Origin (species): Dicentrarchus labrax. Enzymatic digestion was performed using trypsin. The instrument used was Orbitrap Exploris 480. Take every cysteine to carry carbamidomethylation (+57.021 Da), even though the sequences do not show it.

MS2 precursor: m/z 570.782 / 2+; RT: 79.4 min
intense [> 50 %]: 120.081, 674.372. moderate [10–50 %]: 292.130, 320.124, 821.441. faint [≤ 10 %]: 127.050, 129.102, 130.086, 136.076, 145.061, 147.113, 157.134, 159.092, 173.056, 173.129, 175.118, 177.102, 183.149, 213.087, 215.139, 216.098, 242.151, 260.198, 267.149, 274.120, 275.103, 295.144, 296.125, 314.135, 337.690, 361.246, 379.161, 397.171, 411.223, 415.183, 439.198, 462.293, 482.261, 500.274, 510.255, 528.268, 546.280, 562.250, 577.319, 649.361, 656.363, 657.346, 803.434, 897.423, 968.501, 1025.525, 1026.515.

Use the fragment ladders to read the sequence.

The neutral mass calculated from the precursor m/z 570.782 and charge 2+ is 1139.549 Da.

Stepping through the y ions from the C-terminus, beginning from water plus a proton (19.018):
y1 147.113: +128.095 = K
y2 260.198: +113.085 = L/I
y3 361.246: +101.048 = T
y4 462.293: +101.047 = T
y5 577.319: +115.026 = D
y6 674.372: +97.053 = P
y7 821.441: +147.069 = F
y8 968.501: +147.060 = F
y9 1025.525: +57.024 = G
Taking the last y ion from MH+ leaves 115.03 = a mass that would fit D

b-ion series, N-terminus onward, starting at 1.007 (a proton):
b2 173.056: +172.049 = a mass that would fit D + G
b3 320.124: +147.068 = F

Putting the steps together: <115.03>GFFPDTTLK. This is not a full sequence. Any L could be I.

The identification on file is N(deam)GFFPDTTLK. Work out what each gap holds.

115.03 Da is N(deam), whose residues add up to 115.027.
Total: 1139.550 Da calculated, 1139.549 Da from the precursor.

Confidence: 98%
Peak assignments:
m/z 120.081: immonium F
m/z 129.102: y1-H2O+
m/z 130.086: y1-NH3+
m/z 145.061: a2+
m/z 147.113: y1+
m/z 173.056: b2+
m/z 213.087: PD internal
m/z 215.139: TL internal
m/z 260.198: y2+
m/z 267.149: FF-CO internal
m/z 292.130: a3+
m/z 295.144: FF internal
m/z 296.125: PDT-H2O internal
m/z 314.135: PDT internal
m/z 320.124: b3+
m/z 337.690: y6++
m/z 361.246: y3+
m/z 411.223: y7++
m/z 415.183: PDTT internal
m/z 462.293: y4+
m/z 528.268: PDTTL internal
m/z 577.319: y5+
m/z 656.363: y6-H2O+
m/z 657.346: y6-NH3+
m/z 674.372: y6+
m/z 803.434: y7-H2O+
m/z 821.441: y7+
m/z 968.501: y8+
m/z 1025.525: y9+